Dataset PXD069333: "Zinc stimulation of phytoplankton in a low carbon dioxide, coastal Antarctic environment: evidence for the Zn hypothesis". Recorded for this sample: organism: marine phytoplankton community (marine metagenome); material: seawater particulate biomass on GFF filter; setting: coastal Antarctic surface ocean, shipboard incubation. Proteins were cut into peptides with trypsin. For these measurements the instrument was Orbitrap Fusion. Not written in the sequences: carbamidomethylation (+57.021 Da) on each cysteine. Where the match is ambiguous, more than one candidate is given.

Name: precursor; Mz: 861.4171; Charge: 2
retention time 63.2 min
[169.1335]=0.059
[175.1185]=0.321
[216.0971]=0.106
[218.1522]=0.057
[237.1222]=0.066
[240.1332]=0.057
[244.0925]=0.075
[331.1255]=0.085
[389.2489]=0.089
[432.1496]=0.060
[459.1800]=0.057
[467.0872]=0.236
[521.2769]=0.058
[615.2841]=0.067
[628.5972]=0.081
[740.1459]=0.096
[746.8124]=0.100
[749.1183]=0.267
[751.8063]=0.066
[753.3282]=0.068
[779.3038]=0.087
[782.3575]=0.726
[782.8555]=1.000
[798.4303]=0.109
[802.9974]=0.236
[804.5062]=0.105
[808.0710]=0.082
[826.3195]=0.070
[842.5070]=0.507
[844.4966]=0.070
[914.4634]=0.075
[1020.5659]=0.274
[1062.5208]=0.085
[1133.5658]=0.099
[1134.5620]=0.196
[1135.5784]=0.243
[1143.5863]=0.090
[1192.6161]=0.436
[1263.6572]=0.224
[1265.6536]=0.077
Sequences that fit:
* TNDQAGDGTTSATILTR [high, 99%]
Chemical formula: C68H116N22O30
Error: -1.8 ppm
Matched intensity: 29%
Bonds covered: 8 of 16
Order not fixed by the main ion series: T1-N2, G8-I14, L15-T16
Annotated peaks:
175.1185,y1
216.0971,b2
244.0925,internal AGD
331.1255,b3
389.2489,y3
459.1800,b4
844.4966,y8-H2O
1020.5659,y10
1135.5784,y11
1192.6161,y12
1263.6572,y13